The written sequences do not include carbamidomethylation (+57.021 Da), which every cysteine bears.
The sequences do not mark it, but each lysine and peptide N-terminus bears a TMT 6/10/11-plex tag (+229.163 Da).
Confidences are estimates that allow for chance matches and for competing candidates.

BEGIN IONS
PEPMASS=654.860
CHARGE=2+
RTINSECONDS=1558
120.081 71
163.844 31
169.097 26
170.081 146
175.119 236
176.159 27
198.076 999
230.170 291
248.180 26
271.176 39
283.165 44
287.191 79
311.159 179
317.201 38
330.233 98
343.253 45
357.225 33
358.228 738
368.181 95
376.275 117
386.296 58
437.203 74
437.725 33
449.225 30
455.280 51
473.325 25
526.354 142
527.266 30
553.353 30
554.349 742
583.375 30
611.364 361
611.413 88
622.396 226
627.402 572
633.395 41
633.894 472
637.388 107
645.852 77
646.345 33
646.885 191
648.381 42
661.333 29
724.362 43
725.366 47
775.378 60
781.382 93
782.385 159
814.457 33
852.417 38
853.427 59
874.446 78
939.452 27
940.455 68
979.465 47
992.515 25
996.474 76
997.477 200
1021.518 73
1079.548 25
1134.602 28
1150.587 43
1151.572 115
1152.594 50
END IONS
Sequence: SQSENVFLR
Estimated probability: 0.90
Modifications: only the fixed ones
Molecular formula: C54[13C]4H94N15[15N]O18
Intensity explained: 14%
Backbone bonds with an ion: 6 of 8
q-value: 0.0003
Protein's organism: Oceanidesulfovibrio marinus
Order taken from the database: Q2-E4
Assignments:
m/z 120.081: imm F
m/z 175.119: y1
m/z 230.170: cleaved tag
m/z 271.176: y2-17
m/z 317.201: b1
m/z 645.852: parent-18^2
m/z 646.345: parent-17^2
m/z 648.381: y5
m/z 661.333: b4
m/z 775.378: b5
m/z 874.446: b6
m/z 992.515: y8
m/z 1021.518: b7
m/z 1134.602: b8

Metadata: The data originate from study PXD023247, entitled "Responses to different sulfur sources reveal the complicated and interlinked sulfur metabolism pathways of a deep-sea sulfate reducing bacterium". The sample comes from Oceanidesulfovibrio marinus. Recorded for this sample: run type: fraction series; strain: CS1; material: cells. The sample was digested using trypsin. The mass spectrometer used was Q Exactive Plus, with HCD as the fragmentation method.